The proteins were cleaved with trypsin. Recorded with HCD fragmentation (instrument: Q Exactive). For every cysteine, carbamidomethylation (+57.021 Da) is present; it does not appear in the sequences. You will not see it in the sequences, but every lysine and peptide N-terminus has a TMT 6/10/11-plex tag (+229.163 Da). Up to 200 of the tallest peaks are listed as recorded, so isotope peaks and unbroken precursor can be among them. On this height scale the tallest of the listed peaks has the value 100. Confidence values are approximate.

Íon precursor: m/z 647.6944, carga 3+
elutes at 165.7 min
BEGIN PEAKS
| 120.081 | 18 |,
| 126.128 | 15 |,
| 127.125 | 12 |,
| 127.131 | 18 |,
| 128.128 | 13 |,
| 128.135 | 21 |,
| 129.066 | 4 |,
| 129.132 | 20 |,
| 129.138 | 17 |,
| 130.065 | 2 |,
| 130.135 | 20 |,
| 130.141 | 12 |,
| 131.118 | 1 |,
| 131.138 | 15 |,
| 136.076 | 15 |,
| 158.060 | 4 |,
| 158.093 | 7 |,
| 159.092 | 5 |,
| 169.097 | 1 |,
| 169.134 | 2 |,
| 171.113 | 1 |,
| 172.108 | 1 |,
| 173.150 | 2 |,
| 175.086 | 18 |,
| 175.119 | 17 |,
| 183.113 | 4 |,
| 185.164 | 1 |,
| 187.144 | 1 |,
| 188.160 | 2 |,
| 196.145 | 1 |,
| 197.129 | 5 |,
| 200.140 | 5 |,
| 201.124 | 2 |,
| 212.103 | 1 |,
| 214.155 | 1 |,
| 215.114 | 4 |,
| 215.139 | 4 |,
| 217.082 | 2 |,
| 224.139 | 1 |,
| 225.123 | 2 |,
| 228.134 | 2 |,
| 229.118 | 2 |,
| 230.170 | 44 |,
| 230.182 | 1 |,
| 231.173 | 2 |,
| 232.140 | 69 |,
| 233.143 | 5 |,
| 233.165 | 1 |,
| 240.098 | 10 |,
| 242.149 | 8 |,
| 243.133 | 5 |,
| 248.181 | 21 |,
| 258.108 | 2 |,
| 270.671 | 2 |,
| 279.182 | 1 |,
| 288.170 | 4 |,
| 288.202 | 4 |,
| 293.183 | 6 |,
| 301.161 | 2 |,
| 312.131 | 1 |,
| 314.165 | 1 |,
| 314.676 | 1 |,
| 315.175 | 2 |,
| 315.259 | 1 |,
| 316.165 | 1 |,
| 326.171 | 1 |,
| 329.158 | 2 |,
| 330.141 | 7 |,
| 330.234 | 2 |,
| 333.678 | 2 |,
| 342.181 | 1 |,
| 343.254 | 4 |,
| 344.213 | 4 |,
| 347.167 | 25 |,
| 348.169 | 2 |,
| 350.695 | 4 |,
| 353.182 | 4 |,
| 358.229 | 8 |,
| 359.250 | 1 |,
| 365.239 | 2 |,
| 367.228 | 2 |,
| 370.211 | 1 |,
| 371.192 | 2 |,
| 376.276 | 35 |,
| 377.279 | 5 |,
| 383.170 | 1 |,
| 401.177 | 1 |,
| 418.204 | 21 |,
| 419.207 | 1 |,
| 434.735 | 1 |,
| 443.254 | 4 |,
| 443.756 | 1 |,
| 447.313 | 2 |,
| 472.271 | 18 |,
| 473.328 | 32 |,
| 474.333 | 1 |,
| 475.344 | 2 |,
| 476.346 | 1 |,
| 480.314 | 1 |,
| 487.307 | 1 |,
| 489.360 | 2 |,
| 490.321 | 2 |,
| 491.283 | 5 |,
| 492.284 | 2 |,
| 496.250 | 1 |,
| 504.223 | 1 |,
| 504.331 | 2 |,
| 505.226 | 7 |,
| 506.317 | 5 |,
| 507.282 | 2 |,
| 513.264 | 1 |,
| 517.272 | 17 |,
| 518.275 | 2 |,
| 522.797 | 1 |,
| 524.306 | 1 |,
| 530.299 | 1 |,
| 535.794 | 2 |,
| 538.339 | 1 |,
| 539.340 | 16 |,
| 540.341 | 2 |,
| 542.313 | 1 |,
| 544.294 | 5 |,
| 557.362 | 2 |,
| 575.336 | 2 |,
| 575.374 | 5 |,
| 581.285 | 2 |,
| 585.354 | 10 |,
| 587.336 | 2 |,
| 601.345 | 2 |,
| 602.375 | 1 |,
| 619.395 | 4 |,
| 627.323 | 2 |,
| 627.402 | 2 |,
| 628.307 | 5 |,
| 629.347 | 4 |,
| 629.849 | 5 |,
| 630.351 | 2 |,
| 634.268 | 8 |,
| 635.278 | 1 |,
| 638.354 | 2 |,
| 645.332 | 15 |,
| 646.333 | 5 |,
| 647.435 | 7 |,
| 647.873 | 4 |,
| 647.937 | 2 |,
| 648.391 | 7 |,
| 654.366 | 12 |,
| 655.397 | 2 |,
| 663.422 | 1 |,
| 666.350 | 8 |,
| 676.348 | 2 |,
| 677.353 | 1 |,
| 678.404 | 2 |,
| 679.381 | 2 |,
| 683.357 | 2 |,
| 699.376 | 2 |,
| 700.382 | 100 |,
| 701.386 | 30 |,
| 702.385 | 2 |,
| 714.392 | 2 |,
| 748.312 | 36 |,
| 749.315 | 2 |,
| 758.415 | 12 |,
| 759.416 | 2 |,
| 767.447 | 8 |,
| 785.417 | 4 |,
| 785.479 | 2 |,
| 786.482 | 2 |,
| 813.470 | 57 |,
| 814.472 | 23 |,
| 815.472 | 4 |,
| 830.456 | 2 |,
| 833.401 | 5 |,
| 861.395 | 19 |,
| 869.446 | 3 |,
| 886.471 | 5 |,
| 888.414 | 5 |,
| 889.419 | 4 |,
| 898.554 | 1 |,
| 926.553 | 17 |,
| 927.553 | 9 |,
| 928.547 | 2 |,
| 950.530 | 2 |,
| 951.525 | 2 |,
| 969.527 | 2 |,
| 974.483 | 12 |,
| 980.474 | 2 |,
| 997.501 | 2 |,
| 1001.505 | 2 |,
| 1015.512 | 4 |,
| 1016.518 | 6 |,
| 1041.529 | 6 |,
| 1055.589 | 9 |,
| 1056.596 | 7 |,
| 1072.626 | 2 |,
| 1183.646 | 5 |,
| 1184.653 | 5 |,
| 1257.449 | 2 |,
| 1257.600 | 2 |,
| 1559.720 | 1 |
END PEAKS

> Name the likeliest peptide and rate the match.
QNLDLLEQLQVAN(+0.98)GR
Certainty: 0.99
Not ruled out: none found

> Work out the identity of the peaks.
126.128 = reporter | 127.125 = reporter | 127.131 = reporter | 128.128 = reporter | 128.135 = reporter | 129.132 = reporter | 129.138 = reporter | 130.135 = reporter | 130.141 = reporter | 131.138 = reporter | 158.093 = y1-NH3 | 171.113 = internal VA | 175.119 = y1 | 200.140 = internal NL-CO | 201.124 = internal LD-CO | 214.155 = internal QL-CO | 215.114 = y2-NH3 | 215.139 = internal LE-CO | 225.123 = internal LE-H2O | 228.134 = internal NL | 229.118 = internal LD | 230.170 = cleaved tag | 231.173 = cleaved tag isotope | 232.140 = y2 | 233.143 = y2 isotope | 240.098 = internal EQ-H2O | 242.149 = internal QL | 243.133 = internal LE | 258.108 = internal EQ | 329.158 = y3-H2O | 330.141 = y3-NH3 | 330.234 = a1 | 347.167 = y3 | 348.169 = y3 isotope | 353.182 = internal LEQ-H2O | 358.229 = b1 | 370.211 = internal QLQ | 371.192 = internal LEQ | 401.177 = y4-NH3 | 418.204 = y4 | 419.207 = y4 isotope | 472.271 = b2 | 517.272 = y5 | 518.275 = y5 isotope | 557.362 = a3 | 585.354 = b3 | 628.307 = y6-NH3 | 645.332 = y6 | 646.333 = y6 isotope | 683.357 = b4-NH3 | 700.382 = b4 | 701.386 = b4 isotope | 702.385 = b4 2nd isotope | 758.415 = y7 | 759.416 = y7 isotope | 813.470 = b5 | 814.472 = b5 isotope | 815.472 = b5 2nd isotope | 869.446 = y8-NH3 | 886.471 = y8 | 898.554 = a6 | 926.553 = b6 | 927.553 = b6 isotope | 997.501 = y9-H2O | 1015.512 = y9 | 1055.589 = b7 | 1056.596 = b7 isotope | 1183.646 = b8 | 1184.653 = b8 isotope

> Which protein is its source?
TBC1 domain family member 1 (TBC1D1, Q86TI0), residues 1093 to 1107.

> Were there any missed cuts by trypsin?
No missed sites.